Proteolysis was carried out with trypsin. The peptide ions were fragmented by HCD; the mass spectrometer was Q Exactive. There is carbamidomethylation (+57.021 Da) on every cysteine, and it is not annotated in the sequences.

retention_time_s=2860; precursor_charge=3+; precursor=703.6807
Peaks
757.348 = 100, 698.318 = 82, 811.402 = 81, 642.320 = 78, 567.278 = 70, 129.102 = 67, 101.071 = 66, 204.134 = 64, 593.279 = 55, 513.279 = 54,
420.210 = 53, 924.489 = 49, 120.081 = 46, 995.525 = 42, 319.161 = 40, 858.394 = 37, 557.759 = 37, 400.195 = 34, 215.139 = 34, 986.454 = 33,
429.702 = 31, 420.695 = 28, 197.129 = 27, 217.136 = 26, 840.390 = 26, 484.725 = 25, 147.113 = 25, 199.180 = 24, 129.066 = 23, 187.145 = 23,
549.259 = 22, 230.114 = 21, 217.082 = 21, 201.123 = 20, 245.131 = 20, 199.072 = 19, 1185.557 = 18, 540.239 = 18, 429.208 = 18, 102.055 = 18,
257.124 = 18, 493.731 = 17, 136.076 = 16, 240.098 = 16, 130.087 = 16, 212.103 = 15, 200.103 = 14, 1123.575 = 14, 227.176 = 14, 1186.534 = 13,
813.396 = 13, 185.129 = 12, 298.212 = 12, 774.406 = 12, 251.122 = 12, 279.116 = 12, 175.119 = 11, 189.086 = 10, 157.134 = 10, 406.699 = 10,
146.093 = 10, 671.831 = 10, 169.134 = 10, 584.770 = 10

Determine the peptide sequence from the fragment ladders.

In neutral form, the 3+ precursor at m/z 703.6807 has a mass of 2108.020 Da.

Beginning at water plus a proton (19.018), read the y ions from the C-terminus:
y1 147.113: +128.095 = K
y2 204.134: +57.021 = G
y3 319.161: +115.027 = D
y4 420.210: +101.049 = T
y5 567.278: +147.068 = F
y6 698.318: +131.040 = M
y7 811.402: +113.084 = L/I
y8 924.489: +113.087 = L/I
y9 995.525: +71.036 = A
y10 1123.575: +128.050 = Q
Difference between MH+ and the last y ion: 985.45 = an unread stretch

Stepping through the b ions from the N-terminus, beginning from a proton (1.007):
b? 400.195: +399.188 = an unread stretch
b? 513.279: +113.084 = L/I
b? 642.320: +129.041 = E
b? 757.348: +115.028 = D
b? 858.394: +101.046 = T
b? 986.454: +128.060 = Q
b? 1185.557: +199.103 = a gap (could be A + Q, in either order)

Sequence with mass gaps: <399.188>LEDTQQALLMFTDGK. L is written for L/I.

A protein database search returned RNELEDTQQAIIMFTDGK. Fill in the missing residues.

Gap 399.188 -> RNE (399.187)
Total: 2108.021 Da calculated, 2108.020 Da from the precursor.

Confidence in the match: 99%
Annotated peaks: 147.113 [y1], 204.134 [y2], 319.161 [y3], 420.210 [y4], 567.278 [y5], 698.318 [y6], 811.402 [y7], 924.489 [y8], 995.525 [y9], 1123.575 [y10], 400.195 [b3], 513.279 [b4], 642.320 [b5], 757.348 [b6], 858.394 [b7], 429.702 [b7 2+], 986.454 [b8], 493.731 [b8 2+], 557.759 [b9 2+], 1185.557 [b10], 593.279 [b10 2+], 129.102 [y1-H2O], 130.087 [y1-NH3], 840.390 [b7-H2O], 420.695 [b7-H2O 2+], 484.725 [b8-H2O 2+], 584.770 [b10-NH3 2+], 157.134 [internal AI-CO], 185.129 [internal AI], 189.086 [internal DT-CO], 199.072 [internal DT-H2O], 199.180 [internal II-CO], 200.103 [internal QA], 212.103 [internal TQ-H2O], 217.082 [internal DT], 217.136 [internal IM-CO], 227.176 [internal II], 230.114 [internal TQ], 245.131 [internal IM], 251.122 [internal MF-CO], 257.124 [internal QQ], 279.116 [internal MF], 298.212 [internal AII], 429.208 [internal TQQA], 101.071 [imm. Q], 102.055 [imm. E], 120.081 [imm. F]